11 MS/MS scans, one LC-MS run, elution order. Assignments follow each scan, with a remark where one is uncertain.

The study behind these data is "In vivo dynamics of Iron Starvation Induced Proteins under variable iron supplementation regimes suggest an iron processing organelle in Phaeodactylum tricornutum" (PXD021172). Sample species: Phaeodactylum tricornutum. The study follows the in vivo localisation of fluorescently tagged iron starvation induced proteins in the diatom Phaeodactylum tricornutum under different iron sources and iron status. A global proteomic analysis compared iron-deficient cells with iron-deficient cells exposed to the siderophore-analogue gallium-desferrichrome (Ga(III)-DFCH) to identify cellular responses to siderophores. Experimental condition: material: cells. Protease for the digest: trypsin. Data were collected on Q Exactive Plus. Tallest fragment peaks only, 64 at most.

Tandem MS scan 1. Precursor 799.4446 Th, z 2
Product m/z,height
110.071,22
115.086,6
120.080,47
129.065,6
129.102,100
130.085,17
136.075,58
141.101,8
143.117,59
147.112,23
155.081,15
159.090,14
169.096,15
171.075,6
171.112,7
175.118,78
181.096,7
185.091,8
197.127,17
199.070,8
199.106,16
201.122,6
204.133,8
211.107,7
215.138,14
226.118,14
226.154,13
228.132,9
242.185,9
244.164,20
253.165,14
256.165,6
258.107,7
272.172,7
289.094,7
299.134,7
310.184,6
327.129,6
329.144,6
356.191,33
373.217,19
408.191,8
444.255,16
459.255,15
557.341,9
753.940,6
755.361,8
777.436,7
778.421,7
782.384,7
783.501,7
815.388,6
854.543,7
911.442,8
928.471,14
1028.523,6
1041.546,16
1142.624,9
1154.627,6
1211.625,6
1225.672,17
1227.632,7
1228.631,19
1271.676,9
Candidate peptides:
* (+57.02)-LREC(+57.02)QALILAPTR, probability 80%
* something unlisted, probability 20%
Peak labels: y1 = 175.12, a1 = 143.12, y3-NH3 = 356.19, y3 = 373.22, b10 = 1225.67, b8 = 1041.55, y4 = 444.26, b7 = 928.47, y11 = 1271.68, y10 = 1142.62, y5 = 557.34, b6++ = 408.19, b7-NH3 = 911.44, y7 = 783.50, b1 = 171.11, y8 = 854.54, b2-NH3 = 310.18, b6 = 815.39, b9 = 1154.63

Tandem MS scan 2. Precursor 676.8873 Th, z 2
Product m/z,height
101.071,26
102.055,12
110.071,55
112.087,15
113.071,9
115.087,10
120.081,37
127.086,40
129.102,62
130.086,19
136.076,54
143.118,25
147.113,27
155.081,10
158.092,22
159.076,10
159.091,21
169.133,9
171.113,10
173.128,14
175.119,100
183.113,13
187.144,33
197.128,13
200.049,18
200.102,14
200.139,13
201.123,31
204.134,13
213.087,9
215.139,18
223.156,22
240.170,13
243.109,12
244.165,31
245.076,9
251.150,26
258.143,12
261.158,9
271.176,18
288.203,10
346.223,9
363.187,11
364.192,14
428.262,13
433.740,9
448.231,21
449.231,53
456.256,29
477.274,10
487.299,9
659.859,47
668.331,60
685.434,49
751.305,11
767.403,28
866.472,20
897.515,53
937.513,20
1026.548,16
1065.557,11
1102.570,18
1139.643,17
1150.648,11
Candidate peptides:
* (+57.02)-RLEPDVVAQLR, probability 85%
* something unlisted, probability 15%
Formula: C58H101N19O18
Monoisotopic mass: 1351.7572 Da
Order taken from the database: P4-D5
Peak labels: y1 = 175.12, b5 = 668.33, y8 = 897.52, y6 = 685.43, b3 = 456.26, b6 = 767.40, imm Q = 101.07, y1-NH3 = 158.09, b8 = 937.51, b7 = 866.47, y2-NH3 = 271.18, y10 = 1139.64, y9 = 1026.55, imm R-NH3 = 112.09, a3 = 428.26, imm E = 102.06, b9 = 1065.56, y2 = 288.20, b7++ = 433.74, y4 = 487.30

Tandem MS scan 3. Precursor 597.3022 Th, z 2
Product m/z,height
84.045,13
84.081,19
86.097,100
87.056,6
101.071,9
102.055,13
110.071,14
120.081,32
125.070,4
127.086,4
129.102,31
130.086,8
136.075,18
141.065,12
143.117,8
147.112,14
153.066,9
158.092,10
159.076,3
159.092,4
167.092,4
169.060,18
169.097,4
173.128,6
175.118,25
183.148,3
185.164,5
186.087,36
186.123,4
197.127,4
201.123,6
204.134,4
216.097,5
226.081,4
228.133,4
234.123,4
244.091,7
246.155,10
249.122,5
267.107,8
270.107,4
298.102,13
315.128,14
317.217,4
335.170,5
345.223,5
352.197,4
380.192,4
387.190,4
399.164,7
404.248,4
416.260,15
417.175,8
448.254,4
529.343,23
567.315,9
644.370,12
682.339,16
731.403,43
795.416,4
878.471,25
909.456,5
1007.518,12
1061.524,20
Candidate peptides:
* ANEFSDIAVAR with an M+1 precursor, probability 99%
Formula: C51H81N15O18
Monoisotopic mass: 1191.5884 Da
Order taken from the database: A1-N2
Peak labels: imm L/I = 86.10, y7 = 731.40, b2 = 186.09, imm F = 120.08, y8 = 878.47, y1 = 175.12, y5 = 529.34, b2-NH3 = 169.06, y4 = 416.26, b3 = 315.13, imm E = 102.06, imm E-H2O = 84.05, b3-NH3 = 298.10, y6 = 644.37, y9 = 1007.52, y2 = 246.16, a2 = 158.09, internal NE = 244.09, imm N = 87.06, internal NE-CO = 216.10, y3 = 345.22, internal NE-H2O = 226.08

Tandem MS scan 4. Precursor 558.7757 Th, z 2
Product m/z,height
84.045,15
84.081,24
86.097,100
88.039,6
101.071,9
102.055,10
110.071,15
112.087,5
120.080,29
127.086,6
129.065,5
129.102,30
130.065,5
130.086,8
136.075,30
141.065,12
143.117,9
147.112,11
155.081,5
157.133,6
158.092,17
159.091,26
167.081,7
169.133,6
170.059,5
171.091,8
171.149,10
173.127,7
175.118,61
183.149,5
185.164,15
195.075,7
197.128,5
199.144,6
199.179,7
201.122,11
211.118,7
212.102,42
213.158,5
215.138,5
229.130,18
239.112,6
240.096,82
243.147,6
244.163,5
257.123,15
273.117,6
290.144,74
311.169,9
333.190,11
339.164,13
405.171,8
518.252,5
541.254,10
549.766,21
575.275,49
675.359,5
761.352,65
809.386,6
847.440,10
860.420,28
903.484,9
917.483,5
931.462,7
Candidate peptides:
* (+57.02)-QAVWGLDDR, probability 55%
* something unlisted, probability 45%
Peak labels: imm L/I = 86.10, b2-NH3 = 240.10, y2 = 290.14, y6 = 761.35, y1 = 175.12, y5 = 575.28, y7 = 860.42, imm W = 159.09, prec-H2O++ = 549.77, a2 = 229.13, a1 = 158.09, imm Q-NH3 = 84.05, b2 = 257.12, b3-NH3 = 339.16, imm Q = 101.07, y3 = 405.17, y8 = 931.46, b2-H2O = 239.11, imm D = 88.04, b7-H2O = 809.39, y2-NH3 = 273.12, imm R-NH3 = 112.09, y4 = 518.25

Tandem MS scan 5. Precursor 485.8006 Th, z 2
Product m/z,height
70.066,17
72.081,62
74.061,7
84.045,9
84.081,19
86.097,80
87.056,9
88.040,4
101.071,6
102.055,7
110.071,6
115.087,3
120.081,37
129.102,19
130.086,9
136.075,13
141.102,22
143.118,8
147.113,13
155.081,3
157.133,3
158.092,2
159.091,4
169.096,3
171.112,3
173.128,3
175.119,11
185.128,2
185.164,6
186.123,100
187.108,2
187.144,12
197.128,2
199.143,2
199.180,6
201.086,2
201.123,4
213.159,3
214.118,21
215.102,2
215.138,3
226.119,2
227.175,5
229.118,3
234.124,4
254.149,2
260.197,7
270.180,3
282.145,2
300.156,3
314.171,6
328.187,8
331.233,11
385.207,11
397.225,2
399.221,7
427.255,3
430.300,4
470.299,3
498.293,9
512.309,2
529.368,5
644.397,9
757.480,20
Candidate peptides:
* (+57.02)-GVLDVVAIK, probability 70%
* something unlisted, probability 30%
Peak labels: a2 = 186.12, imm L/I = 86.10, imm V = 72.08, b2 = 214.12, y7 = 757.48, y1-H2O = 129.10, imm K-NH3 = 84.08, y1 = 147.11, internal DVVA = 385.21, y3 = 331.23, y1-NH3 = 130.09, y6 = 644.40, a1 = 87.06, internal VLD = 328.19, internal VA-CO = 143.12, y2 = 260.20, internal VL-CO = 185.16, internal DVV = 314.17, y5 = 529.37, y4 = 430.30, internal LD-CO = 201.12, imm D = 88.04, internal VLDV = 427.26, internal VVA = 270.18, internal VL = 213.16, internal AI-CO = 157.13, internal VA = 171.11, internal LD = 229.12, internal DV = 215.10, internal AI = 185.13, internal DV-CO = 187.11, internal VV = 199.14

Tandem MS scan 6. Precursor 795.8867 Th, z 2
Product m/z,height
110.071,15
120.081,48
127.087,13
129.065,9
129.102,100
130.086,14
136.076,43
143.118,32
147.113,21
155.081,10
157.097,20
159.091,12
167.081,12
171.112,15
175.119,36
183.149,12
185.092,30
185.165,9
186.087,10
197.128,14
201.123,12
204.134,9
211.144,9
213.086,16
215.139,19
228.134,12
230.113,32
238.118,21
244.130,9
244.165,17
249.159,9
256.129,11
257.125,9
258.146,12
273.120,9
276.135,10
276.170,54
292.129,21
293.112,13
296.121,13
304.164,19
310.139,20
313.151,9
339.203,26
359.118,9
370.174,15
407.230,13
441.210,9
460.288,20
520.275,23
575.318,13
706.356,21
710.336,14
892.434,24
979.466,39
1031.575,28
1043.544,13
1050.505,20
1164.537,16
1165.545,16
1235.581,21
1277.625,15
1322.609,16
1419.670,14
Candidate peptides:
* AVPSANASWMDSVVR with an M+1 precursor, probability 90%
Formula: C68H108N20O22S
Monoisotopic mass: 1588.7668 Da
Order taken from the database: A1-V2, S12-V14
Peak labels: y8 = 979.47, y1 = 175.12, a2 = 143.12, y7 = 892.43, internal PSA-H2O = 238.12, y11 = 1235.58, y6 = 706.36, y9 = 1050.51, y4 = 460.29, y10 isotope = 1165.55, y10 = 1164.54, y12 = 1322.61, internal PSAN = 370.17, b2 = 171.11, y13++ = 710.34, y13 = 1419.67, y5 = 575.32, imm W = 159.09, internal PSA = 256.13, internal PSANA = 441.21, internal SAN = 273.12, internal ANA = 257.13

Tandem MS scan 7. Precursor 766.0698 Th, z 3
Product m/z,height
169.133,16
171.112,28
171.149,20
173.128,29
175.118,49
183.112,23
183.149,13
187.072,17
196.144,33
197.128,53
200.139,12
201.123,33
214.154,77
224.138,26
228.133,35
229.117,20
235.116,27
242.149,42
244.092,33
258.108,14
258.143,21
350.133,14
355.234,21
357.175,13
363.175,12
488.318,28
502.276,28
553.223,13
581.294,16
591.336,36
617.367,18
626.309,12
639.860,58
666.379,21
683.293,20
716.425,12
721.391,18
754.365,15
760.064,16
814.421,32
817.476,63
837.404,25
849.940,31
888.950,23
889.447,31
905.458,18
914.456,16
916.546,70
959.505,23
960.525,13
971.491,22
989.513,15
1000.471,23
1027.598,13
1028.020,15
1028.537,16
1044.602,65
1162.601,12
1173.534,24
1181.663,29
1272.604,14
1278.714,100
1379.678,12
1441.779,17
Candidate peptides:
* GLFSLGIVESESANKDLASTQK with an M+2 precursor, probability 60%
* something unlisted, probability 40%
Peak labels: y17++ isotope = 889.45, b2 = 171.11, y17++ = 888.95, y2-NH3 = 258.14, y14++ = 754.37, y11 = 1162.60

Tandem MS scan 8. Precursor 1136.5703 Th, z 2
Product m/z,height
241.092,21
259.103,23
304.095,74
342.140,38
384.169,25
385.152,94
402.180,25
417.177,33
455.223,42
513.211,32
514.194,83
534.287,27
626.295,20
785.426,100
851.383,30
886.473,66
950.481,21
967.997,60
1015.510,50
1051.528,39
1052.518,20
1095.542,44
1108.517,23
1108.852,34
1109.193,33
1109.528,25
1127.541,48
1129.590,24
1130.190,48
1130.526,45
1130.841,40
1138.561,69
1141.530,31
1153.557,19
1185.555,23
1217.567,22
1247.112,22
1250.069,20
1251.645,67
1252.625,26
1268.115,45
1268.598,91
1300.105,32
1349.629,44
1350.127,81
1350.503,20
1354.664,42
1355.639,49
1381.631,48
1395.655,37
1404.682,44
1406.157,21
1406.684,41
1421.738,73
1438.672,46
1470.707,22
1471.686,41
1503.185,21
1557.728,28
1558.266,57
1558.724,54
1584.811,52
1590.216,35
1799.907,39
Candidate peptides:
* (+57.02)-NSTLSQYGILSTSESIASSAAK, probability 35%
* something unlisted, probability 65%
Peak labels: y15 = 1421.74, y12 = 1138.56, y13 = 1251.65, y16 = 1584.81, b4-H2O = 455.22, y11 = 1051.53, y18 = 1799.91, b3-H2O = 342.14, b7 = 851.38, y6 = 534.29, b2 = 259.10, b2-H2O = 241.09, y10 = 950.48

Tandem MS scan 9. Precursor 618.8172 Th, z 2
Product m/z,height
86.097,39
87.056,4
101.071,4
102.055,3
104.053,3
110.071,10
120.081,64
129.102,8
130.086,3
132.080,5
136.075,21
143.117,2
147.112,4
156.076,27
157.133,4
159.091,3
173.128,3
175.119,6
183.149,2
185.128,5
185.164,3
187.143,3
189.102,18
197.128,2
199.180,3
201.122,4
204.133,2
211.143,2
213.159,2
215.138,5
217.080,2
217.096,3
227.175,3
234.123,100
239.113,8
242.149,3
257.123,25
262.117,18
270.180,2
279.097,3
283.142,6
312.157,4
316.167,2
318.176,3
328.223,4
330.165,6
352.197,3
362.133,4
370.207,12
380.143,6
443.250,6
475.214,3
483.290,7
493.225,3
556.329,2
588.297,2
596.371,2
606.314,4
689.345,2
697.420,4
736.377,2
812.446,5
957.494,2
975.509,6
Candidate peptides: no confident match

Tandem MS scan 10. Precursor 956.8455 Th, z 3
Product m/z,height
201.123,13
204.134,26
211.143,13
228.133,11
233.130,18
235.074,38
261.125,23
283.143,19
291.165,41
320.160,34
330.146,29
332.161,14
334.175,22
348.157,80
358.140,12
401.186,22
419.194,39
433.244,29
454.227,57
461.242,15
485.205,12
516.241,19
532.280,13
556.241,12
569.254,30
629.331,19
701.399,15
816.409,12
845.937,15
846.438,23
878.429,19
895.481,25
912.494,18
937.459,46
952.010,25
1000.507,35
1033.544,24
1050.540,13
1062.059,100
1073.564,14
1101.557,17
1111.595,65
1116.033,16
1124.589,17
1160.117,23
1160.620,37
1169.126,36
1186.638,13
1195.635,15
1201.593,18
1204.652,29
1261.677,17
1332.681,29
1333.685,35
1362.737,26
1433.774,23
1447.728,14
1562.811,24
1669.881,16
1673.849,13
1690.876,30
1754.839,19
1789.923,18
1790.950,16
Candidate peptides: no reliable match

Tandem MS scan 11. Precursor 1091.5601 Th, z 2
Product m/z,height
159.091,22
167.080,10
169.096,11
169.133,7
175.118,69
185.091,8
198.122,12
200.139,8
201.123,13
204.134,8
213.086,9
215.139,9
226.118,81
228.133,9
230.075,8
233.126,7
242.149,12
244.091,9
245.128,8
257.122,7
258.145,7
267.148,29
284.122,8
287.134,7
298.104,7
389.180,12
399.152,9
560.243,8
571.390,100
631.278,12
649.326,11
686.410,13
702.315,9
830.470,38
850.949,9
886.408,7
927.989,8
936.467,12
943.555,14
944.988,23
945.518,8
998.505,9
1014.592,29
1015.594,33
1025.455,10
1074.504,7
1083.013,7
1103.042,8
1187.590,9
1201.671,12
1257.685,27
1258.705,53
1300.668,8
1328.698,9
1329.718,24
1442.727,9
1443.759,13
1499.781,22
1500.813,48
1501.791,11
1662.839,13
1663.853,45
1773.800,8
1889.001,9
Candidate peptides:
* FFPQYGNAGWALGSN(+0.98)GLLLR, probability 90%
Formula: C103H148N26O27
Monoisotopic mass: 2181.1007 Da
Order taken from the database: F1-Q4, G6-A8, G9-W10, G13-S14, G16-L19
Peak labels: y5 = 571.39, y1 = 175.12, y8 = 830.47, y10 isotope = 1015.59, y10 = 1014.59, a2 = 267.15, y12 = 1257.69, y15 = 1499.78, imm W = 159.09, y9 = 943.56, y16 = 1662.84, y6 = 686.41, internal PQY = 389.18, internal PQYGNA = 631.28, internal ALG = 242.15, internal PQYGN = 560.24, internal LGS = 258.15